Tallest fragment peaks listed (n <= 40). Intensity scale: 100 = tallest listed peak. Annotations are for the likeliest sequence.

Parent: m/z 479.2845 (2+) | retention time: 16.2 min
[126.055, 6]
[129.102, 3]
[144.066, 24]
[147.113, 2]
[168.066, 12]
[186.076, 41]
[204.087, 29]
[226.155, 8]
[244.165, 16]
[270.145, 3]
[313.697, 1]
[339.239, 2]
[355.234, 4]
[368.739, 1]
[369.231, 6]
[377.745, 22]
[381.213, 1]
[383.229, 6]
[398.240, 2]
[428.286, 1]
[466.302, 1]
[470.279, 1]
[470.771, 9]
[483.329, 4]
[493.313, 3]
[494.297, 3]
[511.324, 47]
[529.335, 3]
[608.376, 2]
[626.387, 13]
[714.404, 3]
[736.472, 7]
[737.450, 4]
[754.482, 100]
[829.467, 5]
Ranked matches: none found
Observed mass: 956.554 Da

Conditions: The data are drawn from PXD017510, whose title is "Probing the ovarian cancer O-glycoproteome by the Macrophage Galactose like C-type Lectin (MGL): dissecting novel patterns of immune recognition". The sample derives from Homo sapiens. The sample: strain: OVCAR-3; material: total cell lysate; genotype: COSMC knockout (SimpleCell); medium: RPMI 1640 with 10% fetal calf serum; health: ovarian cancer; extract: VVA lectin weak affinity chromatography Tn-glycopeptide enrichment. Proteolysis: trypsin. The instrument in this experiment was Orbitrap Fusion; ions were fragmented by HCD.